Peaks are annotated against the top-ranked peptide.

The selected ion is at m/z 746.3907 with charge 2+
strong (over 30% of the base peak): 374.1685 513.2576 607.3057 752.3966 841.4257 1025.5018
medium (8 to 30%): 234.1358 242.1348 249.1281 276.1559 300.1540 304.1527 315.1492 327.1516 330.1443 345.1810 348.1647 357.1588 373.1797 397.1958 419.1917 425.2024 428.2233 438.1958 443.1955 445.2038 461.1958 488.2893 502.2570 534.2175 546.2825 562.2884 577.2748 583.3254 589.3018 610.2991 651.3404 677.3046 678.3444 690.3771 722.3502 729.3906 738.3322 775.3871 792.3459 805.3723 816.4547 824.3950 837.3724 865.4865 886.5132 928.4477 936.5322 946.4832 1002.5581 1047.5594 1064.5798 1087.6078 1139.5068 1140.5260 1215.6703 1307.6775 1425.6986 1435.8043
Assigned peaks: 488.29: y4+; 651.34: y5+ +Y; 752.40: y6+ +T; 865.49: y7+ +L; 936.53: y8+ +A; 1064.58: y9+ +Q; 1307.68: y11+ +DQ; 300.15: b3+ +ALD; 428.22: b4+ +Q; 841.43: b8+; 1047.56: y9-NH3+
Ranking:
* ALDQQALTYAIER, very high, 99%
Calculated monoisotopic mass: 1490.7729 Da
Mass error: -4.1 ppm
Intensity explained: 20%
Bonds covered: 8 of 12
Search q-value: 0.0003
Precursor neutral mass: 1490.767 Da
Order taken from the database: A1-L2, A10-R13

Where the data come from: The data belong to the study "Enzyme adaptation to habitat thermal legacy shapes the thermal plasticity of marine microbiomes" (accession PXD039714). The peptides result from digestion with trypsin. The instrument used was TripleTOF 5600.